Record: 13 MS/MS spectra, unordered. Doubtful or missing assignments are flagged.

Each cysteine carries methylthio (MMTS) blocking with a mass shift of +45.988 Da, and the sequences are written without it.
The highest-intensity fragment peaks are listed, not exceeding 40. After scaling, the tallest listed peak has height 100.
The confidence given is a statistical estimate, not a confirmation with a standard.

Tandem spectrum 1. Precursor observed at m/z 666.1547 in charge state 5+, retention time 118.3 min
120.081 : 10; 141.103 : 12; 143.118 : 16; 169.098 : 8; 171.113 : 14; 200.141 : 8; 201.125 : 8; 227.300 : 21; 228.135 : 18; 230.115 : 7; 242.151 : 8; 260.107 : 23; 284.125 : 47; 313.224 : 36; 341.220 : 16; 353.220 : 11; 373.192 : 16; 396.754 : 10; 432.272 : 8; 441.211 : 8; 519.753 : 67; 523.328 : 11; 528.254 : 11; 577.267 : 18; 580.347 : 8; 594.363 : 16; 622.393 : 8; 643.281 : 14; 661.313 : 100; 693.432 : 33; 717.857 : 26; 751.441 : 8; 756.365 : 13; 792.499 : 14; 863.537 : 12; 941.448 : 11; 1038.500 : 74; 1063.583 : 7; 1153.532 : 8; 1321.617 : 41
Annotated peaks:
y12++	661.313
y9	1038.500
y9++	519.753
internal-PAD	284.125
y12	1321.617
a4	313.224
b8	693.432
y13++	717.857
internal-MQ	260.107
y10++	577.267
b3	228.135
b4	341.220
b7	594.363
internal-MQI	373.192
a2	143.118
b9	792.499
b2	171.113
y5	643.281
y6	756.365
b10	863.537
internal-PA-CO	141.103
internal-PVGV	353.220
y4	528.254
y8	941.448
internal-PVGVVA	523.328
y12+++	441.211
a3	200.141
internal-QI	242.151
internal-PA	169.098
y10	1153.532
internal-TV	201.125
internal-TQ	230.115
Peptide call: LGGIPVGVVAVETQTVMQIIPADPGQLDSHER
Estimated probability: 0.90
Could also be: n/a
Formula: C145H240N40O47S; Precursor error: +0.9 ppm; Share of listed intensity explained: 90%; Observed mass: 3325.737 Da

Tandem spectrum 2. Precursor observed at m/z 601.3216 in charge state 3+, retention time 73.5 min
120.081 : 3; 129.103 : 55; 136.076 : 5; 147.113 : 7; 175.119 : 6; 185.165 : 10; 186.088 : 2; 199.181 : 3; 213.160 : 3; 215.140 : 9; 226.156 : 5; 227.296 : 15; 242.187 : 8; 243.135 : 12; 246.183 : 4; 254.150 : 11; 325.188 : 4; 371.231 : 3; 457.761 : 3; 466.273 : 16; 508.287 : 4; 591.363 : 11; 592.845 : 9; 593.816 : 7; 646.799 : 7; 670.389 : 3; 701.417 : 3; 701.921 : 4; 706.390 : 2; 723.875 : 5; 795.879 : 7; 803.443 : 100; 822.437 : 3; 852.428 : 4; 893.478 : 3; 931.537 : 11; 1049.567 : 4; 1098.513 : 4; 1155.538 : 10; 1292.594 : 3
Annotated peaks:
y1-H2O	129.103
b2	243.135
a2	215.140
y12++	593.816
y1	147.113
y14++	723.875
Imm-Y	136.076
y11	1049.567
y2	246.183
y8	822.437
y9	893.478
Peptide call: IELPYHGVAAGVGYEVK
Estimated probability: 0.99
Could also be: n/a
Formula: C84H128N20O24; Precursor error: +1.1 ppm; Share of listed intensity explained: 29%; Observed mass: 1800.943 Da

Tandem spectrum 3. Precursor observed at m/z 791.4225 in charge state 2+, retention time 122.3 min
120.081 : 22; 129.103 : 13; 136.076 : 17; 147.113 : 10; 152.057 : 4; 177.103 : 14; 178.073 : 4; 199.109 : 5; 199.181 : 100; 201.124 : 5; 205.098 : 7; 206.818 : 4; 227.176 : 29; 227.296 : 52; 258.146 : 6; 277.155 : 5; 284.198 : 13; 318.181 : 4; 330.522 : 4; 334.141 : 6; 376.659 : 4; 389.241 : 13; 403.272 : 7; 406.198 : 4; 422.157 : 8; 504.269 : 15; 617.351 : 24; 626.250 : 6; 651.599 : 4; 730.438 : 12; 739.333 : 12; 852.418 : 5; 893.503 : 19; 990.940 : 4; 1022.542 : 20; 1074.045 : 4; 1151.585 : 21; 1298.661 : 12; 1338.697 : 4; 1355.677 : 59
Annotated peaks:
a2	199.181
y11	1355.677
b2	227.176
y5	617.351
Imm-F	120.081
y9	1151.585
y8	1022.542
y7	893.503
Imm-Y	136.076
y4	504.269
internal-GF-CO	177.103
y3	389.241
y1-H2O	129.103
b3	284.198
y10	1298.661
y6	730.438
y1	147.113
internal-EEY	422.157
internal-GF	205.098
internal-GFE	334.141
y2-H2O	258.146
b7	852.418
internal-YI	277.155
internal-EYI	406.198
internal-IGF	318.181
Peptide call: LIGFEEYILDLEK
Estimated probability: 0.99
Could also be: n/a
Formula: C75H116N14O23; Precursor error: -2.1 ppm; Share of listed intensity explained: 79%; Observed mass: 1580.830 Da

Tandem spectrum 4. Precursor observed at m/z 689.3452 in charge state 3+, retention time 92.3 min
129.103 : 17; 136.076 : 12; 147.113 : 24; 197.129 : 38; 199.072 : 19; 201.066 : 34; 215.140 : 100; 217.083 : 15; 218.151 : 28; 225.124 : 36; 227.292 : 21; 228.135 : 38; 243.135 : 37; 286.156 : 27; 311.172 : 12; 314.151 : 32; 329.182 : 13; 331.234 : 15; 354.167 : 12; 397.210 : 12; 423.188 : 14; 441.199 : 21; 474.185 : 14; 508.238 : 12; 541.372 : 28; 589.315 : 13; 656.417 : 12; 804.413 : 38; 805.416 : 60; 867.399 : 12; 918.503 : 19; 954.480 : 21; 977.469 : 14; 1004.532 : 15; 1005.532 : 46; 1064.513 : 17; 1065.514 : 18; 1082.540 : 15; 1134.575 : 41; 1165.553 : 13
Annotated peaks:
y1	147.113
y8	954.480
y9-NH3	1065.514
y1-H2O	129.103
y9-H2O	1064.513
y9	1082.540
b5-NH3	508.238
b8-H2O	867.399
Imm-Y	136.076
y3	397.210
Peptide call: QPGLEMQTVQSELDLSYK
Estimated probability: 0.60
Could also be: n/a
Observed mass: 2065.014 Da

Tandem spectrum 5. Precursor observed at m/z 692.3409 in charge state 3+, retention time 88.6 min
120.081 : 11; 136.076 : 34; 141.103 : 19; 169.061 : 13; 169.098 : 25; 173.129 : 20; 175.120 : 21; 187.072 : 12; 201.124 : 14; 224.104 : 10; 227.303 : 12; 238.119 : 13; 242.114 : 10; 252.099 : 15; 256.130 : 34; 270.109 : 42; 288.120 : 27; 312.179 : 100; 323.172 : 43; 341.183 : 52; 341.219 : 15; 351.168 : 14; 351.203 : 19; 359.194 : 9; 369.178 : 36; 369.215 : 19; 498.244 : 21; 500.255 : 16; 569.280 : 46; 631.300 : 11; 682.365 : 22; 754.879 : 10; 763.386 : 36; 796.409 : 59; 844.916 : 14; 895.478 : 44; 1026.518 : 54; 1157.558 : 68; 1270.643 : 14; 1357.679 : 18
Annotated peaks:
y2	312.179
y10	1157.558
y7	796.409
y9	1026.518
y5	569.280
y8	895.478
b3-H2O	270.109
y14++	763.386
b4-H2O	369.178
internal-PAS	256.130
Imm-Y	136.076
b3	288.120
internal-PA	169.098
y6	682.365
y1	175.120
y4	498.244
internal-TV-CO	173.129
internal-PA-CO	141.103
internal-PASI	369.215
y12	1357.679
internal-PASIM	500.255
internal-TV	201.124
y15++	844.916
y11	1270.643
internal-PAS-H2O	238.119
b2-H2O	169.061
b2	187.072
internal-PASIMM	631.300
y14-NH3++	754.879
Peptide call: EGTVYPASIMMVNIAADHR
Estimated probability: 0.99
Could also be: n/a
Formula: C89H143N25O28S2; Precursor error: +1.6 ppm; Share of listed intensity explained: 80%; Observed mass: 2074.001 Da

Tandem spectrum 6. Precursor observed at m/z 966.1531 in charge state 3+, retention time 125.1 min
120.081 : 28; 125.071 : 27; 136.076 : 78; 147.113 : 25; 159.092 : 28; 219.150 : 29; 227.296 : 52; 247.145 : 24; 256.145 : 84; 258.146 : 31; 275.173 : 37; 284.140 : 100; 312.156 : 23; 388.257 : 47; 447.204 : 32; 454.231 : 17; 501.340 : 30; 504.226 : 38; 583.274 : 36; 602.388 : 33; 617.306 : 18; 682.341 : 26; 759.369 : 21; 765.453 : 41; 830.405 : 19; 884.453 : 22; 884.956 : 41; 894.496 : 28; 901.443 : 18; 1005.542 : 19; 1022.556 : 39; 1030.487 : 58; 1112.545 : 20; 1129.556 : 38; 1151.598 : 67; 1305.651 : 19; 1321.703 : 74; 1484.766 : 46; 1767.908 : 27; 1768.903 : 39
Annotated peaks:
internal-PW	284.140
internal-PW-CO	256.145
Imm-Y	136.076
y11	1321.703
y9	1151.598
b10	1030.487
y3	388.257
y12	1484.766
y6	765.453
y14++ isotope	884.956
y8	1022.556
y14 isotope	1768.903
internal-PWYG	504.226
b11	1129.556
y2	275.173
internal-PDVAAE	583.274
y5	602.388
internal-PWY	447.204
y2-NH3	258.146
y4	501.340
a2	219.150
y7	894.496
Imm-F	120.081
Imm-W	159.092
y14	1767.908
y1	147.113
b2	247.145
internal-PDV	312.156
y14++	884.453
b7	759.369
b8	830.405
internal-PWYGI	617.306
b9	901.443
internal-PDVAA	454.231
Peptide call: VFSNPDVAAEVPWYGIEQEYTLLQK
Estimated probability: 0.99
Could also be: n/a
Formula: C135H198N30O41; Precursor error: +1.5 ppm; Share of listed intensity explained: 89%; Observed mass: 2895.437 Da

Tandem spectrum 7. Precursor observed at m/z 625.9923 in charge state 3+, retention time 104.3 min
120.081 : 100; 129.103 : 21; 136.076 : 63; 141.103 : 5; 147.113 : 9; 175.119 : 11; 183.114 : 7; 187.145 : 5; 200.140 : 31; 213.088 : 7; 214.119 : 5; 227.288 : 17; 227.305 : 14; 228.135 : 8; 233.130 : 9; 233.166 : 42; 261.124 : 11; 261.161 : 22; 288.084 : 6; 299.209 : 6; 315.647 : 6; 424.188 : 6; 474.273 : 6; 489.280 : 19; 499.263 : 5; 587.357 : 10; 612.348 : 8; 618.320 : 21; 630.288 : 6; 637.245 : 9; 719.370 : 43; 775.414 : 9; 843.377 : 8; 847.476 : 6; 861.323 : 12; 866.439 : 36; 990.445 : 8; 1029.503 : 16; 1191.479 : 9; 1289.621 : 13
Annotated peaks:
Imm-F	120.081
Imm-Y	136.076
y6	719.370
a2	233.166
y7	866.439
internal-QV-CO	200.140
b2	261.161
y5	618.320
y4	489.280
y8	1029.503
y10	1289.621
y1	175.119
internal-PY	261.124
b6	587.357
internal-PY-CO	233.130
internal-QV	228.135
internal-PYY	424.188
b5	474.273
b8	847.476
internal-VGG	214.119
Peptide call: IFVGGLPYYFTESQVR
Estimated probability: 0.99
Could also be: n/a
Formula: C90H130N20O24; Precursor error: -0.9 ppm; Share of listed intensity explained: 73%; Observed mass: 1874.955 Da

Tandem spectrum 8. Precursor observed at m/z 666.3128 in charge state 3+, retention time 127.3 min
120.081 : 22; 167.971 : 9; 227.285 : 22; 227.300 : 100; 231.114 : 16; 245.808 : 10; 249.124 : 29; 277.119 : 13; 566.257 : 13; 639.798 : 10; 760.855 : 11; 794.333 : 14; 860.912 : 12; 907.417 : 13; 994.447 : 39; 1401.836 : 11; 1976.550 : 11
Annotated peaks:
y8	994.447
a2	249.124
Imm-F	120.081
y6	794.333
y9++	566.257
b2	277.119
y7	907.417
y14++	860.912
y12++	760.855
y10++	639.798
Peptide call: EFLSELFHSICNNEIR
Estimated probability: 0.90
Could also be: n/a
Formula: C87H133N23O27S2; Precursor error: -0.8 ppm; Share of listed intensity explained: 50%; Observed mass: 1995.917 Da

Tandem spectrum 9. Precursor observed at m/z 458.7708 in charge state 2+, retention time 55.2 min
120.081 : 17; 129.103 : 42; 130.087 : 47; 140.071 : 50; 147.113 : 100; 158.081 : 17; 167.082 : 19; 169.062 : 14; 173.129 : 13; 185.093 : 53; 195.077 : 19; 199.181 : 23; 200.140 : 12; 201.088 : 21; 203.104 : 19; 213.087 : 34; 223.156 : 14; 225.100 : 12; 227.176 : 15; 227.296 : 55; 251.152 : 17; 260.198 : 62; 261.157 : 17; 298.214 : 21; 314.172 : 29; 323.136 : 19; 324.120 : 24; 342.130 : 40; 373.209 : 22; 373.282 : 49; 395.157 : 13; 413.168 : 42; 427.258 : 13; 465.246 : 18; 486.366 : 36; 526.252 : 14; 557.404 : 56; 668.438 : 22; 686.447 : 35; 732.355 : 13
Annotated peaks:
y1	147.113
y2	260.198
y5	557.404
y3	373.282
y1-NH3	130.087
y1-H2O	129.103
b4-H2O	413.168
b3-H2O	342.130
y4	486.366
y6	686.447
b2-H2O	213.087
internal-EAL	314.172
internal-LL-CO	199.181
y6-H2O	668.438
internal-EA	201.088
internal-ALL	298.214
a2	203.104
internal-LL	227.176
b5-H2O	526.252
internal-EALL	427.258
Peptide call: ETEALLIK
Estimated probability: 0.99
Could also be: n/a
Formula: C41H73N9O14; Precursor error: -0.7 ppm; Share of listed intensity explained: 62%; Observed mass: 915.527 Da

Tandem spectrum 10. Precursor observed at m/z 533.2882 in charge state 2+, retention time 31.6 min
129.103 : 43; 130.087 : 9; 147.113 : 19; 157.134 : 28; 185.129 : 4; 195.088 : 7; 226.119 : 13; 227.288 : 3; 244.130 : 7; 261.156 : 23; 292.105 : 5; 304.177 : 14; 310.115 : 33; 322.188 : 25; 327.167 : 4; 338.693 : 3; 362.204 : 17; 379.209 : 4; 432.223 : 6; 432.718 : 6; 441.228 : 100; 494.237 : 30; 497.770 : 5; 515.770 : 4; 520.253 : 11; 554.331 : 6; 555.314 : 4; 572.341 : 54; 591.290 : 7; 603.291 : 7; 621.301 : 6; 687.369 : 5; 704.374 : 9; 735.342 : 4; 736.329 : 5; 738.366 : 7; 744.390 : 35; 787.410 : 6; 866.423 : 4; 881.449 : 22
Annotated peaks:
y8++	441.228
y5	572.341
y1-H2O	129.103
y7	744.390
internal-HGD	310.115
b5	494.237
a2	157.134
b3	322.188
y2	261.156
y8	881.449
y1	147.113
y3	362.204
b3-H2O	304.177
y1-NH3	130.087
b7	704.374
b6	591.290
y2-NH3	244.130
internal-HG	195.088
y8-H2O++	432.223
b8-H2O	787.410
y8-NH3++	432.718
y5-H2O	554.331
y6	687.369
y9++	497.770
y5-NH3	555.314
b2	185.129
b4	379.209
Peptide call: AIHGDPLTNK
Estimated probability: 0.99
Could also be: n/a
Formula: C46H76N14O15; Precursor error: +0.4 ppm; Share of listed intensity explained: 87%; Observed mass: 1064.562 Da

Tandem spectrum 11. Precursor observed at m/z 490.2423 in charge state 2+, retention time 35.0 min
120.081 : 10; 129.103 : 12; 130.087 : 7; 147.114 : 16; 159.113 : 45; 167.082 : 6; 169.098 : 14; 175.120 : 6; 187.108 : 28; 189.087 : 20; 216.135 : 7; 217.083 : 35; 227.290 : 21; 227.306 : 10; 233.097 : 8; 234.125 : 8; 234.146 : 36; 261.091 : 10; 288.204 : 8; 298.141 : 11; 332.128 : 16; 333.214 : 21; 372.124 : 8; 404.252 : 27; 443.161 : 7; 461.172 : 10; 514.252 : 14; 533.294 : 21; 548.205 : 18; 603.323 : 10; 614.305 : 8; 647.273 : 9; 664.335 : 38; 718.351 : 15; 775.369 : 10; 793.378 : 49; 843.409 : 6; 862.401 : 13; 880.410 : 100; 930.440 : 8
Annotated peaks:
y8	880.410
y7	793.378
a2	159.113
y6	664.335
y2	234.146
internal-SE	217.083
b2	187.108
y4	404.252
y3	333.214
y5	533.294
internal-SE-CO	189.087
y1	147.114
internal-MEA	332.128
b2-H2O	169.098
y8-H2O	862.401
y1-H2O	129.103
b3-H2O	298.141
internal-EM	261.091
y7-H2O	775.369
internal-EMEA	461.172
b6	647.273
internal-EM-CO	233.097
y1-NH3	130.087
y2-H2O	216.135
Peptide call: VSEMEAVSK
Estimated probability: 0.99
Could also be: n/a
Formula: C40H70N10O16S; Precursor error: +0.9 ppm; Share of listed intensity explained: 78%; Observed mass: 978.470 Da

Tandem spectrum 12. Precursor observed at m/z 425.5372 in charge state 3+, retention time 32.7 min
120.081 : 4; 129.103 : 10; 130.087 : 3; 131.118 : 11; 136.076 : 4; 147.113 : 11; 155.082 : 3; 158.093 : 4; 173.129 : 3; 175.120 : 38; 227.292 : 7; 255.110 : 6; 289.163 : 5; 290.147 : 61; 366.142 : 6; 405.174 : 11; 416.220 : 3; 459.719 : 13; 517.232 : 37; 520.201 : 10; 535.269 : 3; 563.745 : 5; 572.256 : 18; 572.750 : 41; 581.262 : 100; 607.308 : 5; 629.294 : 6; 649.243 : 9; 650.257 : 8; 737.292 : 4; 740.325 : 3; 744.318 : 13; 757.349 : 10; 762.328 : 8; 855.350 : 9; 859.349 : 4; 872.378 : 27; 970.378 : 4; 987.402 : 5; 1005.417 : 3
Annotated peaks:
y9++	581.262
y2	290.147
y9-NH3++	572.750
y1	175.120
y8++	517.232
y9-H2O++	572.256
y6-H2O	744.318
y7++	459.719
y3	405.174
y4	520.201
y5	649.243
y6	762.328
y1-NH3	158.093
Peptide call: IQDRLEDDDR
Estimated probability: 0.99
Could also be: n/a
Formula: C50H83N17O22; Precursor error: -0.1 ppm; Share of listed intensity explained: 68%; Observed mass: 1273.590 Da

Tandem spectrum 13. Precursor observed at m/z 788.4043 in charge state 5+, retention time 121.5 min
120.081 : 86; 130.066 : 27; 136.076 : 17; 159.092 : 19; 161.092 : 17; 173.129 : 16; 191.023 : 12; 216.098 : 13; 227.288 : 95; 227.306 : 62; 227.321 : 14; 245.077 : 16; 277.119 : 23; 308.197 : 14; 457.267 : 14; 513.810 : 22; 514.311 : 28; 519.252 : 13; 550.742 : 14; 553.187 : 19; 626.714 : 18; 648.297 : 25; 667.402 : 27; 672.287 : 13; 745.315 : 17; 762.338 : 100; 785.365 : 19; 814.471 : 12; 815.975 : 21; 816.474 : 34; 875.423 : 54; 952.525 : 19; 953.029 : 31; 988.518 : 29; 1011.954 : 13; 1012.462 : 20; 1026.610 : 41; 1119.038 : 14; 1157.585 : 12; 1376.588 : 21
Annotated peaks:
Imm-F	120.081
b9	1026.610
b7	816.474
b17++ isotope	953.029
b9++ isotope	514.311
b12++	667.402
b9++	513.810
b15++	815.975
b17++	952.525
Imm-W	159.092
y2	161.092
Imm-Y	136.076
internal-PLP	308.197
b8++	457.267
internal-SGA	216.098
Peptide call: RKPTVYAPLPPLPAEWSPFTLASDDGGAATAAGDLVSGAA
Estimated probability: 0.60
Could also be: n/a
Observed mass: 3936.985 Da

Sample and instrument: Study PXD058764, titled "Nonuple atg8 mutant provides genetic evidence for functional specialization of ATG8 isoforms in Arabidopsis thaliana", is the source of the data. Sample: Arabidopsis thaliana. The study tests whether the nine ATG8 isoforms of Arabidopsis thaliana have specialised functions, using a nonuple atg8 mutant complemented with single isoforms. Proximity labelling proteomics (TurboID fused to ATG8A or ATG8H, with TurboID alone as control) in seedlings under nitrogen starvation or control medium identifies isoform-specific interactors. Seedlings in ½ MS or nitrogen-free ½ MS overnight, 50 µM biotin 1 h; streptavidin pull-down, on-bead trypsin digestion; nanoLC C18 120 min gradient, Orbitrap Exploris 480 DDA with FAIMS (CV −45/−60/−75 V). Sample details: strain: Col-0; material: seedlings, 7-day-old; extract: streptavidin pull-down of biotinylated proteins, on-bead trypsin digest. The peptides come from proteins digested with trypsin. MS/MS on Orbitrap Exploris 480, fragmentation by HCD.